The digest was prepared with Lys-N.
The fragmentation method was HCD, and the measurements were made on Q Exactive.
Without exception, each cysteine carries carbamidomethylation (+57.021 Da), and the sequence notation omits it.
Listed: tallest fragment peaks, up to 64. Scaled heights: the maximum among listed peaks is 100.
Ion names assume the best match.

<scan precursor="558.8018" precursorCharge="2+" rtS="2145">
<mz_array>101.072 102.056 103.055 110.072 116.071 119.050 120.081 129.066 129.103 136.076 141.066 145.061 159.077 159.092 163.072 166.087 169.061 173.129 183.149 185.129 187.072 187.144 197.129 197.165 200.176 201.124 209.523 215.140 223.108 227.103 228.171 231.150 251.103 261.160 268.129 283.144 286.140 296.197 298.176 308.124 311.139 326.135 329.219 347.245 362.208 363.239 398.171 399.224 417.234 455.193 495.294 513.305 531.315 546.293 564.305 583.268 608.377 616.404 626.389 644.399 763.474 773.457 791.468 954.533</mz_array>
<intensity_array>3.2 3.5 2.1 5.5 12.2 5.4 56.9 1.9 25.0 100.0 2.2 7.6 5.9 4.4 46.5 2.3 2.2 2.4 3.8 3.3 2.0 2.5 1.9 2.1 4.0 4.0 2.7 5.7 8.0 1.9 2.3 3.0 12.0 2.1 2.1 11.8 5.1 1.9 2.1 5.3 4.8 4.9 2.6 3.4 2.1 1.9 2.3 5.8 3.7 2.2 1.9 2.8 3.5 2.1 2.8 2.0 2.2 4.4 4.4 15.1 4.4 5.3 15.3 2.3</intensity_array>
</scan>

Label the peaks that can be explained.
163.072 y(2) +SG, 326.135 y(3) +Y, 228.171 b(2) +KV, 329.219 b(3) +T, 531.315 b(5) +TT, 644.399 b(6) +I, 791.468 b(7) +F, 954.533 b(8) +Y, 145.061 y(2)-H2O, 308.124 y(3)-H2O, 455.193 y(4)-H2O, 513.305 b(5)-H2O, 626.389 b(6)-H2O, 773.457 b(7)-H2O, 200.176 a(2), 616.404 a(6), 763.474 a(7), 173.129 internal VT-CO, 187.144 internal TI-CO, 197.129 internal TI-H2O, 201.124 internal VT, 215.140 internal TI, 223.108 internal YS-CO, 251.103 internal YS, 261.160 internal IF, 283.144 internal FY-CO, 311.139 internal FY, 362.208 internal TIF, 398.171 internal FYS, 417.234 internal TTTI, 120.081 F immonium, 136.076 Y immonium

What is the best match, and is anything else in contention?
  KVTTTIFYSG (99%)